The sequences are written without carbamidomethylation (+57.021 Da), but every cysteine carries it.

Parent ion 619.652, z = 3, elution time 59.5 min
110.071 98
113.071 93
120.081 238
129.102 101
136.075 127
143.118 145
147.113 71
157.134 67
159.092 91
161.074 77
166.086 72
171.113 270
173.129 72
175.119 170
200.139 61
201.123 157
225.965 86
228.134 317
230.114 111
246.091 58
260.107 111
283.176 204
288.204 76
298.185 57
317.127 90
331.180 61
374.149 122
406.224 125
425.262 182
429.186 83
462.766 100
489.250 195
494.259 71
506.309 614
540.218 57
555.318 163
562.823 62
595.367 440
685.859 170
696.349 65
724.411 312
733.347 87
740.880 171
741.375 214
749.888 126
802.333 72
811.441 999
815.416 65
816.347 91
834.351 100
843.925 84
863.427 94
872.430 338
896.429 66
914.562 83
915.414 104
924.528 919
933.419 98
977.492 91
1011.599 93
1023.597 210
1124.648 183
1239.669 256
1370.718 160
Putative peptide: IGGMQMDTVLSEGLHLR
Est. probability: 99%
Modifications: none
Elemental formula: C78H133N23O25S2
Explained intensity: 70%
Bond coverage: 15 of 16
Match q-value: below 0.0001
Measured neutral mass: 1855.934 Da
Stretches of unproven order: G13-L14
Annotation: 811.441 y7, 924.528 y8, 595.367 y5, 872.430 y16²⁺, 228.134 b3, 724.411 y6, 171.113 b2, 1239.669 y11, 741.375 y13-NH3²⁺, 1023.597 y9, 1124.648 y10, 425.262 y3, 740.880 y13-H2O²⁺, 175.119 y1, 685.859 y12²⁺, 1370.718 y12, 201.123 internal TV, 143.118 a2, 749.888 y13²⁺, 406.224 y7²⁺, 374.149 internal GGMQ, 260.107 internal MQ, 915.414 b9-H2O, 834.351 b8, 462.766 y8²⁺, 110.071 imm. H, 933.419 b9, 863.427 y16-H2O²⁺, 816.347 b8-H2O, 317.127 internal GMQ, 843.925 y15²⁺, 288.204 y2, 173.129 internal TV-CO, 815.416 y14²⁺, 562.823 y10²⁺, 200.139 a3, 246.091 internal GGM, 298.185 y5²⁺

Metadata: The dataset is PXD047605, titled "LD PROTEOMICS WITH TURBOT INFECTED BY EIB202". The origin of the sample is Scophthalmus maximus. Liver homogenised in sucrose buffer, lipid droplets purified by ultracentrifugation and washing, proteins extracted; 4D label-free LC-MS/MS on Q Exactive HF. Sample conditions: material: liver lipid droplets; time: 48 hours post-injection; treatment: PBS injection (control). Digestion protease: trypsin. These are HCD spectra acquired on Q Exactive HF.